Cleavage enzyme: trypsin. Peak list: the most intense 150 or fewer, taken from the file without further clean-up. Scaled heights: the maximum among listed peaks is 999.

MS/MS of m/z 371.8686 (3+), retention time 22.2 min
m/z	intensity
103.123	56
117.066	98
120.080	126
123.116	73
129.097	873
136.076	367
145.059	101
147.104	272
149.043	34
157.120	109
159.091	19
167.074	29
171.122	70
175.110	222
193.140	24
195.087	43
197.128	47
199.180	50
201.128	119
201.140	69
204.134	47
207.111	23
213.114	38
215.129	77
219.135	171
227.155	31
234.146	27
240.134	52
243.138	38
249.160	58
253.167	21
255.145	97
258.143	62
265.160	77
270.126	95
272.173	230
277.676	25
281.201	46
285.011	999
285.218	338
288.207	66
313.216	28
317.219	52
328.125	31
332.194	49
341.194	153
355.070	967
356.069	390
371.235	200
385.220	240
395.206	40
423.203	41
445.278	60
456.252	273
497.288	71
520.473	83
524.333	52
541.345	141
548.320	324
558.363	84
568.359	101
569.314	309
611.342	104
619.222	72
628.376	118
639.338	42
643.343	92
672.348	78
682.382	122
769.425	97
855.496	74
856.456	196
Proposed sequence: SGISSLLDGHK (very likely, 95%)
Modified residues: none
Calculated mass: 1112.5826 Da
Error: +1.2 ppm
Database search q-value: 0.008
Order not shown by the fragments: S1-G2, L7-D8, G9-K11
Peak labels: {"569.314": "y5", "385.220": "y7^2", "856.456": "y8", "341.194": "y3", "682.382": "y6", "145.059": "b2", "117.066": "a2", "769.425": "y7", "258.143": "b3", "240.134": "b3-H2O"}